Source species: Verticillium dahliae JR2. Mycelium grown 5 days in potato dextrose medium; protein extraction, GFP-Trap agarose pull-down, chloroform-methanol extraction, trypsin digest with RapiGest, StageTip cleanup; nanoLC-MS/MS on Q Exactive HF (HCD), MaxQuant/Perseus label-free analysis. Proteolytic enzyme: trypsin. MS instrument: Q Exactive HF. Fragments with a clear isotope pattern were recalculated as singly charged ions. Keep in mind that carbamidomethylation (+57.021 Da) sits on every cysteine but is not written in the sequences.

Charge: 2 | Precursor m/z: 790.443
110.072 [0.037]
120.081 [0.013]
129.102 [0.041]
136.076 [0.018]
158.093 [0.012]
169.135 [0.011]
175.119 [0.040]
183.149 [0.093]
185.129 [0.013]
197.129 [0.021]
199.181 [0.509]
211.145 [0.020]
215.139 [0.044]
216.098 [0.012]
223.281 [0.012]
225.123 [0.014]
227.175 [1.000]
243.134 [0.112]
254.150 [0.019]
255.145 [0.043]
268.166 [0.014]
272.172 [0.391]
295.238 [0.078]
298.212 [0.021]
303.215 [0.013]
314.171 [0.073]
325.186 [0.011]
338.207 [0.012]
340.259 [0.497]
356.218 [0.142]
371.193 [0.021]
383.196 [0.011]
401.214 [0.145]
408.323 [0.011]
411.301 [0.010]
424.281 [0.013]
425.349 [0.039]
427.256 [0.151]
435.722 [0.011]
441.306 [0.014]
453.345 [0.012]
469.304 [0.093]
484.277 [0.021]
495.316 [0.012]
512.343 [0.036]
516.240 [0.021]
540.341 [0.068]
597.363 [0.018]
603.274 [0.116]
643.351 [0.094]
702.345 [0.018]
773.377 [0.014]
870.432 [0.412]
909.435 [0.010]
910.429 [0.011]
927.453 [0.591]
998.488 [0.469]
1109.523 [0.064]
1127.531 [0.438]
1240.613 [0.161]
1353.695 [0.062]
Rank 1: ILLIEAGPAVSDEPR, probability 90%
Molecular formula: C70H118N18O23; Bond coverage: 13 of 14; Precursor neutral mass: 1578.871 Da; Residues the ladder does not order: none
Peak annotations: 227.175 b2, 927.453 y9, 199.181 a2, 340.259 b3, 998.488 y10, 1127.531 y11, 870.432 y8, 272.172 y2, 1240.613 y12, 427.256 internal LIEA, 401.214 y3, 356.218 internal LIE, 603.274 y5, 243.134 internal IE, 469.304 internal LLIE, 314.171 internal IEA, 1109.523 y11-H2O, 1353.695 y13, 215.139 internal IE-CO, 255.145 y2-NH3, 175.119 y1, 425.349 a4, 516.240 y4, 371.193 internal IEAG, 702.345 y6, 773.377 y7, 225.123 internal IE-H2O, 268.166 internal PAV, 158.093 y1-NH3, 453.345 b4, 338.207 internal LIE-H2O, 910.429 y9-NH3, 325.186 internal GPAV, 435.722 y8(2+), 909.435 y9-H2O